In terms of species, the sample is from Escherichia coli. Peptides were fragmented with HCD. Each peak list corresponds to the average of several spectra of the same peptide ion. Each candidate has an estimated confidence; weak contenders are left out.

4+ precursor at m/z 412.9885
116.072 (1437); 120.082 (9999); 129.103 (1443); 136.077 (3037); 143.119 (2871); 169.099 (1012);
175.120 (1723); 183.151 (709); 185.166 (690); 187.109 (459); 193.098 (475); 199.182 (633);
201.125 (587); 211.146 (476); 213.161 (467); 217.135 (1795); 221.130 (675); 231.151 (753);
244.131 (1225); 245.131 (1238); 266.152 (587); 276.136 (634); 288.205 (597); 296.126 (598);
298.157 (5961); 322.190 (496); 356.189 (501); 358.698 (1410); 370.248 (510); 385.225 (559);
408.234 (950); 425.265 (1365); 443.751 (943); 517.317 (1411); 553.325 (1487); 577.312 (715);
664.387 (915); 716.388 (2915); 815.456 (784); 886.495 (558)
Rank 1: KIQFFVAVYQHLR, probability 99%
Theoretical neutral mass: 1647.9249 Da; Cleavages seen: 10 of 12; Taxon: Escherichia coli
Explained peaks:
y1	175.12
y2	288.21
y3	425.27
y4	553.33
y5	716.39
y5 2+	358.70
y6	815.46
y6 2+	408.23
y7	886.50
y7 2+	443.75
b3	370.25
b4	517.32
b5	664.39
QF internal	276.14
imm F	120.08
imm Y	136.08